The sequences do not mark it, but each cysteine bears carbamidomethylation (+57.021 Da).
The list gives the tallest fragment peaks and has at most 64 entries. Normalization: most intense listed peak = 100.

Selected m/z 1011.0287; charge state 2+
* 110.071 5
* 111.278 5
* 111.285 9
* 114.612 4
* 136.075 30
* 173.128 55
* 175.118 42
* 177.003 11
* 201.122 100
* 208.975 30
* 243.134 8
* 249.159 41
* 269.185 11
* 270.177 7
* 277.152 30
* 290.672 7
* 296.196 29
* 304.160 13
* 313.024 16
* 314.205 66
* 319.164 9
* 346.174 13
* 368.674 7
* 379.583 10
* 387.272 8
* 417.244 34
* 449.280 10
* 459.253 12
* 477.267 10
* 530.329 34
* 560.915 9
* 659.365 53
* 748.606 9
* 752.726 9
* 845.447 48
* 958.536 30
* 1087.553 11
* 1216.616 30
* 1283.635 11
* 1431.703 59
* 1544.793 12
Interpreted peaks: 175.118 = y1+ +R, 304.160 = y2+ +E, 417.244 = y3+ +L, 530.329 = y4+ +L, 659.365 = y5+ +E, 845.447 = y6+ +W, 958.536 = y7+ +L, 1216.616 = y9+ +EE, 1431.703 = y11+ +SQ, 1544.793 = y12+ +L, 201.122 = b2+ +SI, 314.205 = b3+ +L, 477.267 = b4+ +Y, 296.196 = b3-H2O+, 459.253 = b4-H2O+, 173.128 = a2+, 243.134 = int EL, 249.159 = int LY-CO, 277.152 = int LY, 136.075 = immonium Y
Potential peptides:
- SILYLSQEELWELLER (prob. 99%)
Mods: none
Chemical formula: C93H145N21O29
Theoretical neutral mass: 2020.0517 Da
Precursor error: -4.4 ppm
Share of listed intensity explained: 78%
Bonds covered: 12 of 15
Source protein: Isopentenyl-diphosphate delta-isomerase 2 (IDI2, Q9BXS1)
Stretches of unproven order: S1-I2, S6-Q7

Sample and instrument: The sample material stems from Homo sapiens. The peptides come from proteins digested with trypsin. Fragment ions were generated by HCD.